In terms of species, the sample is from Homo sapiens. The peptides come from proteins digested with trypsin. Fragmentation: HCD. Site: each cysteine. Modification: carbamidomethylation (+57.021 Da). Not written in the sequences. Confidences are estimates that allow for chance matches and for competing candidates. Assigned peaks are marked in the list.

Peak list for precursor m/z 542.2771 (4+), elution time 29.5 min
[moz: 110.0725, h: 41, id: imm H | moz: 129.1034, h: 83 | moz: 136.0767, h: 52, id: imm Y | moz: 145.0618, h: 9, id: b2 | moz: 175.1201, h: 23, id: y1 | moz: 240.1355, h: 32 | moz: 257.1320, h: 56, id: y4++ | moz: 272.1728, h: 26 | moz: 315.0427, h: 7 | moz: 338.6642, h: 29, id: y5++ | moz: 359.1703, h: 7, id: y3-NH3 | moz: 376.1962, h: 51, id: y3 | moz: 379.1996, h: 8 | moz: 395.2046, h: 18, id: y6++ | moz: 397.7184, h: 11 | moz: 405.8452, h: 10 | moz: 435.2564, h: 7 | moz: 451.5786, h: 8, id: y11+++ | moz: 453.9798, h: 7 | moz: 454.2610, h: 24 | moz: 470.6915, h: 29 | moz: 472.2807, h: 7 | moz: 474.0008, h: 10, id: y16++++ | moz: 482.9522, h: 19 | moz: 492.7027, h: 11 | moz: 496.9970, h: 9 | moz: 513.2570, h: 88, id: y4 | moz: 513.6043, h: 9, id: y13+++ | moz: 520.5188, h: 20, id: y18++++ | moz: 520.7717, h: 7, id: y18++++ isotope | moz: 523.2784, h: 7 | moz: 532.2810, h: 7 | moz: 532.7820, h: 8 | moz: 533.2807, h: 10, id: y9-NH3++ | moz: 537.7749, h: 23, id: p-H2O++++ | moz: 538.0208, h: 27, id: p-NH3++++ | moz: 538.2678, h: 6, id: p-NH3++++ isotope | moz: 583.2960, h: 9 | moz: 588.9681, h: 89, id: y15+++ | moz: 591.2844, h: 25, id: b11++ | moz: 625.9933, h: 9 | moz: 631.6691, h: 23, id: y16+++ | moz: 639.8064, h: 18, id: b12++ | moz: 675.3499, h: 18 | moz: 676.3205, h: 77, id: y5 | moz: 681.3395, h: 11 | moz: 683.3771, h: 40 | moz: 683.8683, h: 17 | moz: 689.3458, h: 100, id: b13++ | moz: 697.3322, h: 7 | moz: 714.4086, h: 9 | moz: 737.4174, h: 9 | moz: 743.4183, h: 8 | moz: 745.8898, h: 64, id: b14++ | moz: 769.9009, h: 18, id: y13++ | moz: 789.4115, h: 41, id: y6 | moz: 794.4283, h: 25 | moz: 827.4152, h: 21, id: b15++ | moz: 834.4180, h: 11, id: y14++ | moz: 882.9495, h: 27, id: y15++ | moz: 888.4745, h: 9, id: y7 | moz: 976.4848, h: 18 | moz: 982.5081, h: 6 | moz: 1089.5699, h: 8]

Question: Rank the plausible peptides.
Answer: SGEKPEADRNPPVLYHNSR
Estimated probability: 99%